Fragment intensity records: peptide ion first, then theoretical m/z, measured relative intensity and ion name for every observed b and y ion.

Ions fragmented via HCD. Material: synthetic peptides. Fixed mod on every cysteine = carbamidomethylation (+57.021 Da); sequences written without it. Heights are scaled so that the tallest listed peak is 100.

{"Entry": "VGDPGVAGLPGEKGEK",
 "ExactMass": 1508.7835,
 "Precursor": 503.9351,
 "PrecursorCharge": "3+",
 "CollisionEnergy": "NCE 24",
 "mz_array": [147.113, 157.097, 272.124, 369.177, 372.698, 426.198, 457.751, 461.272, 493.269, 525.267, 542.803, 571.314, 596.304, 619.841, 647.336, 653.325, 677.354, 705.865, 744.389, 766.409, 914.494, 985.531],
 "intensity_array": [3.0, 9.0, 28.0, 4.0, 17.0, 4.0, 3.0, 1.0, 12.0, 4.0, 3.0, 10.0, 1.0, 100.0, 3.0, 9.0, 20.0, 44.0, 24.0, 3.0, 5.0, 6.0],
 "ion": ["y1", "b2", "b3", "b4", "y7²⁺", "b5", "y9²⁺", "y4", "y10²⁺", "b6", "y11²⁺", "y12²⁺", "b7", "y13²⁺", "y6", "b8", "y14²⁺", "y15²⁺", "y7", "b9", "y9", "y10"]}

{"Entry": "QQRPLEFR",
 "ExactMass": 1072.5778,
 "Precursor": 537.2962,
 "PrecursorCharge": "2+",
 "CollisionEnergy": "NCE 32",
 "mz_array": [175.119, 255.643, 322.187, 413.226, 450.240, 451.230, 623.362, 661.367, 752.405, 899.473],
 "intensity_array": [35.0, 3.0, 100.0, 20.0, 3.0, 3.0, 16.0, 23.0, 93.0, 17.0],
 "ion": ["y1", "b4²⁺", "y2", "b3", "b7²⁺", "y3", "b5", "y5", "b6", "b7"]}

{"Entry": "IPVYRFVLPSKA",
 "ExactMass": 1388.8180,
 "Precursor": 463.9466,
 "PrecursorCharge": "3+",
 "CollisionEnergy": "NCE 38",
 "mz_array": [201.621, 211.144, 218.150, 305.182, 388.726, 402.235, 438.261, 515.319, 540.814, 590.348, 629.377, 638.874, 761.456, 776.445, 875.514, 917.557, 1080.620, 1179.688],
 "intensity_array": [4.0, 13.0, 55.0, 19.0, 4.0, 59.0, 19.0, 9.0, 14.0, 14.0, 1.0, 5.0, 10.0, 2.0, 100.0, 2.0, 5.0, 1.0],
 "ion": ["y4²⁺", "b2", "y2", "y3", "b6²⁺", "y4", "b7²⁺", "y5", "y9²⁺", "y10²⁺", "b5", "y11²⁺", "y7", "b6", "b7", "y8", "y9", "y10"]}

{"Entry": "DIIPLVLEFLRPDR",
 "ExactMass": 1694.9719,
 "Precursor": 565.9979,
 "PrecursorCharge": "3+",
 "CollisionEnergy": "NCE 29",
 "mz_array": [175.119, 229.118, 342.202, 523.293, 572.827, 629.369, 677.896, 734.438],
 "intensity_array": [3.0, 17.0, 2.0, 3.0, 9.0, 7.0, 100.0, 16.0],
 "ion": ["y1", "b2", "b3", "y8²⁺", "y9²⁺", "y10²⁺", "y11²⁺", "y12²⁺"]}

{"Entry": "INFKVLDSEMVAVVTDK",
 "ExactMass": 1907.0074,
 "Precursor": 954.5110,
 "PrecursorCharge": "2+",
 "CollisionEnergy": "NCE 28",
 "mz_array": [147.113, 228.134, 262.140, 363.187, 375.203, 462.256, 503.298, 561.324, 602.366, 632.361, 638.834, 674.352, 715.450, 731.430, 767.413, 830.477, 840.948, 862.470, 897.969, 991.513, 1078.545, 1193.572, 1276.661, 1306.656, 1347.698, 1405.724, 1446.766],
 "intensity_array": [20.0, 66.7, 13.3, 66.7, 40.0, 66.7, 26.7, 26.7, 100.0, 33.3, 6.7, 13.3, 33.3, 13.3, 20.0, 40.0, 33.3, 20.0, 13.3, 13.3, 53.3, 60.0, 6.7, 100.0, 13.3, 66.7, 13.3],
 "ion": ["y1", "b2", "y2", "y3", "b3", "y4", "b4", "y5", "b5", "y6", "b11²⁺", "b12²⁺", "b6", "y7", "y14²⁺", "b7", "y15²⁺", "y8", "y16²⁺", "y9", "y10", "y11", "b11", "y12", "b12", "y13", "b13"]}

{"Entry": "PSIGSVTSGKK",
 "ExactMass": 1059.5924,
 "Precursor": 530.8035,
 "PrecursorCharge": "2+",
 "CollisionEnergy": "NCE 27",
 "mz_array": [147.113, 185.092, 275.208, 298.176, 332.229, 355.198, 382.219, 419.261, 438.761, 442.230, 482.277, 520.309, 541.298, 619.377, 642.346, 706.409, 729.378, 763.431, 786.399, 876.515, 914.494, 963.547],
 "intensity_array": [16.0, 76.0, 2.0, 21.0, 4.0, 10.0, 2.0, 7.0, 21.0, 4.0, 27.0, 18.0, 4.0, 10.0, 3.0, 21.0, 1.0, 100.0, 1.0, 68.0, 11.0, 57.0],
 "ion": ["y1", "b2", "y2", "b3", "y3", "b4", "y8²⁺", "y4", "y9²⁺", "b5", "y10²⁺", "y5", "b6", "y6", "b7", "y7", "b8", "y8", "b9", "y9", "b10", "y10"]}

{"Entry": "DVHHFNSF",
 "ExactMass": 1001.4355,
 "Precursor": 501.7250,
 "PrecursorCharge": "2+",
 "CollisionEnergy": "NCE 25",
 "mz_array": [166.086, 215.103, 253.118, 318.648, 352.162, 367.161, 375.670, 394.677, 419.186, 444.212, 489.220, 514.230, 636.289, 651.289, 750.332, 788.347, 837.364],
 "intensity_array": [46.0, 10.0, 56.0, 2.0, 14.0, 9.0, 58.0, 12.0, 100.0, 8.0, 23.0, 2.0, 19.0, 6.0, 37.0, 16.0, 18.0],
 "ion": ["y1", "b2", "y2", "b5²⁺", "b3", "y3", "b6²⁺", "y6²⁺", "b7²⁺", "y7²⁺", "b4", "y4", "b5", "y5", "b6", "y6", "b7"]}